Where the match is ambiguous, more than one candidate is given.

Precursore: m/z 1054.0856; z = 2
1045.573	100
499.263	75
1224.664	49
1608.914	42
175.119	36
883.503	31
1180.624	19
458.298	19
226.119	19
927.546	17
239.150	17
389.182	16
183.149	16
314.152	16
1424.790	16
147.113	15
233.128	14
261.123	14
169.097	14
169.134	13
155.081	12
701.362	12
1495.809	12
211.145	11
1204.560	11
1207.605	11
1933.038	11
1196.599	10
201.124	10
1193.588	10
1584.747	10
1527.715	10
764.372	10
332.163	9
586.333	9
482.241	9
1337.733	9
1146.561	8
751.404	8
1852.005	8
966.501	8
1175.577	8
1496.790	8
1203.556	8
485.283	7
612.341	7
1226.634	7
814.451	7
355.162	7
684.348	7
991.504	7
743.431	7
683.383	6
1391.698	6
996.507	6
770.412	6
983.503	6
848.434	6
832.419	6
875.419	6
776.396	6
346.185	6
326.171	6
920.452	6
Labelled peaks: 1045.573 [prec-NH3++], 499.263 [b4], 1224.664 [y11], 1608.914 [y15], 175.119 [y1], 883.503 [b8], 1180.624 [b11], 927.546 [y8], 239.150 [b2-NH3], 183.149 [internal LP-CO], 1424.790 [y13], 169.097 [internal PA], 701.362 [y6], 1495.809 [y14], 211.145 [internal LP], 1933.038 [b18], 201.124 [internal SL], 482.241 [b4-NH3], 1337.733 [y12], 1852.005 [y17], 612.341 [b5], 814.451 [y7], 684.348 [y6-NH3], 683.383 [b6], 770.412 [b7], 346.185 [y3]
Best hit: VRQDLASLPAELINQIGNR
Conf.: 99%
Modifications: none | Precursor mass error: +1.0 ppm | Matched intensity: 60% | Protein's organism: Mus musculus | Precursor neutral mass: 2106.157 Da | Residues whose order the peaks leave open: V1-R2, Q3-D4, P9-E11, N14-I16, G17-N18

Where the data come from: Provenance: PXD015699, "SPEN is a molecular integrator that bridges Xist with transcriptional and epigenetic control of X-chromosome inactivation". Source organism: Mus musculus. The sample: material: nuclear extract; extract: GFP-trap immunoprecipitate. The protease used was trypsin. Setup: Q Exactive HF-X, HCD.